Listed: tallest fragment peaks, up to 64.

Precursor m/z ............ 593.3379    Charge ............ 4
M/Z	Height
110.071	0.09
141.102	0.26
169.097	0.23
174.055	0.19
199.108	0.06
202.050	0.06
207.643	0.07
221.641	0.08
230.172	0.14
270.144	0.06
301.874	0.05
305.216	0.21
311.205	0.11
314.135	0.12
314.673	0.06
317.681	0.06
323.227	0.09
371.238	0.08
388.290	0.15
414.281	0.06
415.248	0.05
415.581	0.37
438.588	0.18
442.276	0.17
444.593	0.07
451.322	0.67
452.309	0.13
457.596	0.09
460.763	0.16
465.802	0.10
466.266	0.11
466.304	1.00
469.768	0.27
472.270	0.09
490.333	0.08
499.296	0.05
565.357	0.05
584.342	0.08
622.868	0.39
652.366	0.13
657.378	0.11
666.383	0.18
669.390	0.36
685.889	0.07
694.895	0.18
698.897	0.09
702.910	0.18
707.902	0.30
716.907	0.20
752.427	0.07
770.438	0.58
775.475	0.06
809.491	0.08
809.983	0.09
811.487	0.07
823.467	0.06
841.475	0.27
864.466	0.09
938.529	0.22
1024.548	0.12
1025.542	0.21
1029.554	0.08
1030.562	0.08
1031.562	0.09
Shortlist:
#1 (tmtpro)-HGK(tmtpro)PTDSTPATW(diox)K(tmtpro), 90%
Modified residues: a TMTpro tag on the N-terminus, a TMTpro tag on K3, dioxidation on W12 and a TMTpro tag on K13
Mass error: +2.7 ppm
Bond coverage: 11 of 12
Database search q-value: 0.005
Species: Homo sapiens
Observed mass: 2369.322 Da
Order not fixed by the main ion series: P4-T5
Fragment annotation:
- 110.071: Imm-H
- 141.102: int. PA-CO
- 169.097: int. PA
- 199.108: int. PT
- 221.641: b1 2+
- 270.144: int. TPA
- 305.216: tag ion
- 311.205: b3 3+
- 314.135: int. PTD
- 414.281: a1
- 415.581: b6 3+
- 442.276: b1
- 444.593: b7 3+
- 451.322: y1
- 460.763: y5-H2O 2+
- 466.304: b3 2+
- 469.768: y5 2+
- 490.333: int. GK(tmtpro)
- 499.296: b2
- 565.357: b5 2+
- 622.868: b6 2+
- 652.366: y2-NH3
- 657.378: b7-H2O 2+
- 666.383: b7 2+
- 669.390: y2
- 707.902: b8-H2O 2+
- 716.907: b8 2+
- 752.427: y3-H2O
- 770.438: y3
- 823.467: y4-H2O
- 841.475: y4
- 938.529: y5

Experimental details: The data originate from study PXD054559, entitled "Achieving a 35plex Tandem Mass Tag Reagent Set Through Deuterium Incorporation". Sample source (organism): Homo sapiens. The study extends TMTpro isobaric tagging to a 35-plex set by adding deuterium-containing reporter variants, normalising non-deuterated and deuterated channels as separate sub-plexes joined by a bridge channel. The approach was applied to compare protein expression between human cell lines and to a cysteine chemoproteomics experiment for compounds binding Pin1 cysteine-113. Conditions of this sample: material: cells. Peptides were generated by digestion with trypsin. How were the ions fragmented? By HCD.